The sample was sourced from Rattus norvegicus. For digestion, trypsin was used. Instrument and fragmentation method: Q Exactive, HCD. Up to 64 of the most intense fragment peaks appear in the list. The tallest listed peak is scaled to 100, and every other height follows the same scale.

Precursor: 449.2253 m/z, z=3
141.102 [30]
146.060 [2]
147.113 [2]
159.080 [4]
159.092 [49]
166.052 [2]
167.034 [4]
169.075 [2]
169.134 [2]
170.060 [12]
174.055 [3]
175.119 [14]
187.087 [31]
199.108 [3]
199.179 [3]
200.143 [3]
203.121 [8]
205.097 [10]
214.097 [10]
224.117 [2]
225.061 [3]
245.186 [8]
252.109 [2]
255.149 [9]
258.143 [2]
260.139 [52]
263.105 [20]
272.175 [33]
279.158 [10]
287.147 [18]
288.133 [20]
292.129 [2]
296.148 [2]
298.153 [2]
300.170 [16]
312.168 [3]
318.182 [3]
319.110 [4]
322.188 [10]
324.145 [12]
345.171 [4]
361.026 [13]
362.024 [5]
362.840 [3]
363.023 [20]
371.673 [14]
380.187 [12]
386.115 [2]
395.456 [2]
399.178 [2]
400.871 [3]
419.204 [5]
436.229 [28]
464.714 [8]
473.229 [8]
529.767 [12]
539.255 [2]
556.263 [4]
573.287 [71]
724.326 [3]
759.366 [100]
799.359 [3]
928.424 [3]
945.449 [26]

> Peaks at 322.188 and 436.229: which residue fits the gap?
The spacing comes out at 114.041. That corresponds to asparagine (N), residue mass 114.043.

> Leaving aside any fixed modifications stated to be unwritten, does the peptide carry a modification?
Negative.

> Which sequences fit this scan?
{"TWLWWHNFR": "99%"}

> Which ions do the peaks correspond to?
159.092 imm W, 175.119 y1, 252.109 internal-HN, 260.139 a2, 272.175 internal-WL-CO, 287.147 y4 2+, 288.133 b2, 296.148 internal-WH-CO, 300.170 internal-WL, 322.188 y2, 324.145 internal-WH, 371.673 y5-NH3 2+, 380.187 y5 2+, 399.178 internal-HNF, 419.204 y3-NH3, 436.229 y3, 464.714 y6-NH3 2+, 473.229 y6 2+, 529.767 y7 2+, 556.263 y4-NH3, 573.287 y4, 759.366 y5, 928.424 y6-NH3, 945.449 y6

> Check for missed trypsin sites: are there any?
Zero missed sites.

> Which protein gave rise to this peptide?
Protein arginine N-methyltransferase 5 (Prmt5, A6KGU5), residues 185 to 193 (shared; other genes: 1).